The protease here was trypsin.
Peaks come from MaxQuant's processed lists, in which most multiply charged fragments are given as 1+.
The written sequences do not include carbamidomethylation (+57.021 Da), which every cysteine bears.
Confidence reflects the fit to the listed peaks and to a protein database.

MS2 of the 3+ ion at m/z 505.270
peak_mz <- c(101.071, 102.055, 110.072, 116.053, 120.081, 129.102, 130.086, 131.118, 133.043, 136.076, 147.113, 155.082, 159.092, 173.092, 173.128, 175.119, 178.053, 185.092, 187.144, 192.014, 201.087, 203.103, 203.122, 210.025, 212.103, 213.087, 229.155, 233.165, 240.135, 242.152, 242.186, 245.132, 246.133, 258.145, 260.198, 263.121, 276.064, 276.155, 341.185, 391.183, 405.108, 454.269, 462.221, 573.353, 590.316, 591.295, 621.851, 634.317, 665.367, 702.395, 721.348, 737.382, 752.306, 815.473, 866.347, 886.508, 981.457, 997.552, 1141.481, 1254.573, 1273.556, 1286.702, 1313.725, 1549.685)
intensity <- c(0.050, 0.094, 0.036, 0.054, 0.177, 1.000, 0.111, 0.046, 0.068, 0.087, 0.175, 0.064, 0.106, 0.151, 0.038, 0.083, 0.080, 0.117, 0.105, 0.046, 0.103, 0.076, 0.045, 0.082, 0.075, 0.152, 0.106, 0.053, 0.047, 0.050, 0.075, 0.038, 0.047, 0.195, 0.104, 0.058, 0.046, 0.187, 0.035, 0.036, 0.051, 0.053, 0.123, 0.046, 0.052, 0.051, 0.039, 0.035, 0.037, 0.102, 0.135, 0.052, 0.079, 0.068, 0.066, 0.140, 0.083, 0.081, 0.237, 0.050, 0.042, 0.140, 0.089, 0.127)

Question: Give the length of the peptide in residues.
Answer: A total of 14 residues.

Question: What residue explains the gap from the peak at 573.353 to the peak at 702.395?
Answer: A gap of 129.042 fits glutamate (E), residue mass 129.043.

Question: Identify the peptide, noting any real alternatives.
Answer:
1. AEADLQALEQAARK - 99%

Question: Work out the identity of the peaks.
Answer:
| m/z | ion |
|---|---|
| 101.07 | immonium Q |
| 102.06 | immonium E |
| 129.10 | y1-18 |
| 130.09 | y1-17 |
| 147.11 | y1 |
| 173.09 | a2 |
| 201.09 | b2 |
| 573.35 | y5 |
| 621.85 | y11(2+) |
| 702.40 | y6 |
| 815.47 | y7 |
| 886.51 | y8 |
| 997.55 | y9-17 |
| 1313.73 | y12 |

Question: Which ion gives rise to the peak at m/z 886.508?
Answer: m/z 886.508: y8, the last 8 residues (ALEQAARK), charge 1+.